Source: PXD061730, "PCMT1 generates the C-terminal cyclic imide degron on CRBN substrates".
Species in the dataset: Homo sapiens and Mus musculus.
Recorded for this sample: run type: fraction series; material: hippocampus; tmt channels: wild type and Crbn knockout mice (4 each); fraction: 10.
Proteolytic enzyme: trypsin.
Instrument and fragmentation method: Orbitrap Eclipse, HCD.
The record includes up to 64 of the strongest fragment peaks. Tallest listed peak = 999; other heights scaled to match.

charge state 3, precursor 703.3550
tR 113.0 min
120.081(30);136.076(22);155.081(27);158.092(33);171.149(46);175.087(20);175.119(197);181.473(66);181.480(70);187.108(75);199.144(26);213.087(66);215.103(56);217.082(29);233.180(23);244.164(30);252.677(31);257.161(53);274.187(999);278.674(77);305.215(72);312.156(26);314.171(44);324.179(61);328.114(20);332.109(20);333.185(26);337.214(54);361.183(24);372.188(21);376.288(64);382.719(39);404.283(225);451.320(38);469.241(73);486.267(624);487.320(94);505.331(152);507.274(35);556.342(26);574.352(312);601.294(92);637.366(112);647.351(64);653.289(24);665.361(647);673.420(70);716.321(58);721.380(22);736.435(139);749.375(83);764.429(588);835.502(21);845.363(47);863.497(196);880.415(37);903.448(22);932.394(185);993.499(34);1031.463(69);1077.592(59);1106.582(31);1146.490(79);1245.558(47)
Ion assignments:
y_2 274.19
b_3 665.36
y_4 486.27
b_4 764.43
b_1 404.28
y_1 175.12
b_5 863.50
y_8 932.39
b_2 505.33
a_4 736.44
a_3 637.37
b_2-18 487.32
y_5 601.29
y_10 1146.49
int VS 187.11
y_4-17 469.24
intact tag 305.22
y_9 1031.46
int DP 213.09
a_1 376.29
b_3-18 647.35
b_7 1077.59
y_6 716.32
int VD 215.10
y_2-17 257.16
y_11 1245.56
y_7 845.36
int VV-28 171.15
int VVD 314.17
y_1-17 158.09
int SE 217.08
int PDV 312.16
int VV 199.14
a_5 835.50
y_3-17 372.19
int DDP 328.11
int SED 332.11
Candidate peptides:
  [TMTpro]-VTC[Carbamidomethyl]VVVDVSEDDPDVR	99%
Mods: a TMTpro tag on the N-terminus and carbamidomethylation on C3
Elemental formula: C82[13C]7H147N21[15N]2O33S
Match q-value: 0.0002
From protein: MAb 110 heavy chain (HC, A0A0F7QZE4)
Protein's organism: Mus musculus
Order not shown by the fragments: P13-D14